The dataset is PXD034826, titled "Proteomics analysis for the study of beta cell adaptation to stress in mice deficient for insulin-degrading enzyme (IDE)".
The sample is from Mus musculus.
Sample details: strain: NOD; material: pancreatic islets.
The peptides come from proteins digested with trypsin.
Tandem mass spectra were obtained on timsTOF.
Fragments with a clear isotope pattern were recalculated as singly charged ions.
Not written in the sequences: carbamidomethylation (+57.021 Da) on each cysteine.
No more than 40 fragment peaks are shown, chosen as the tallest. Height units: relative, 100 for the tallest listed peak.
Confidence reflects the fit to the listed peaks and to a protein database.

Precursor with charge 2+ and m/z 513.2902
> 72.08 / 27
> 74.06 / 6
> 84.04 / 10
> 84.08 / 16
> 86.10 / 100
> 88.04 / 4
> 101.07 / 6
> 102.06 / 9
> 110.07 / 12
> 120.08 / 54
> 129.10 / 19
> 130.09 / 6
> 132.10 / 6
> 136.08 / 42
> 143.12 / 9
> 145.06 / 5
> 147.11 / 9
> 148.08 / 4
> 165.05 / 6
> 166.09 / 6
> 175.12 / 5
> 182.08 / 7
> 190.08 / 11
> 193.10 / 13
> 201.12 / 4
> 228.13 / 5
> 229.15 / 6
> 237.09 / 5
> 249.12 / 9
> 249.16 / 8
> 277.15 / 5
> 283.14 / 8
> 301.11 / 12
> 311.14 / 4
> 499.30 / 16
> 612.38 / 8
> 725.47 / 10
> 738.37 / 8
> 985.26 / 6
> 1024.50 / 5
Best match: GENILNPLR (confidence 85%)
Theoretical neutral mass: 1024.5665 Da | Precursor error: -0.7 ppm | Intensity explained: 33% | Organism: Mus musculus | Measured neutral mass: 1024.566 Da | Peptide ends: one end was not made by the enzyme | Order not fixed by the main ion series: G1-N3, N6-L8
Ion assignments:
> 72.08 / 27 unassigned
> 74.06 / 6 unassigned
> 84.04 / 10 Imm-E-H2O
> 84.08 / 16 unassigned
> 86.10 / 100 Imm-L/I
> 88.04 / 4 unassigned
> 101.07 / 6 unassigned
> 102.06 / 9 Imm-E
> 110.07 / 12 unassigned
> 120.08 / 54 unassigned
> 129.10 / 19 unassigned
> 130.09 / 6 unassigned
> 132.10 / 6 unassigned
> 136.08 / 42 unassigned
> 143.12 / 9 unassigned
> 145.06 / 5 unassigned
> 147.11 / 9 unassigned
> 148.08 / 4 unassigned
> 165.05 / 6 unassigned
> 166.09 / 6 unassigned
> 175.12 / 5 y1
> 182.08 / 7 unassigned
> 190.08 / 11 unassigned
> 193.10 / 13 unassigned
> 201.12 / 4 unassigned
> 228.13 / 5 unassigned
> 229.15 / 6 unassigned
> 237.09 / 5 unassigned
> 249.12 / 9 unassigned
> 249.16 / 8 unassigned
> 277.15 / 5 unassigned
> 283.14 / 8 unassigned
> 301.11 / 12 b3
> 311.14 / 4 unassigned
> 499.30 / 16 y4
> 612.38 / 8 y5
> 725.47 / 10 y6
> 738.37 / 8 unassigned
> 985.26 / 6 unassigned
> 1024.50 / 5 unassigned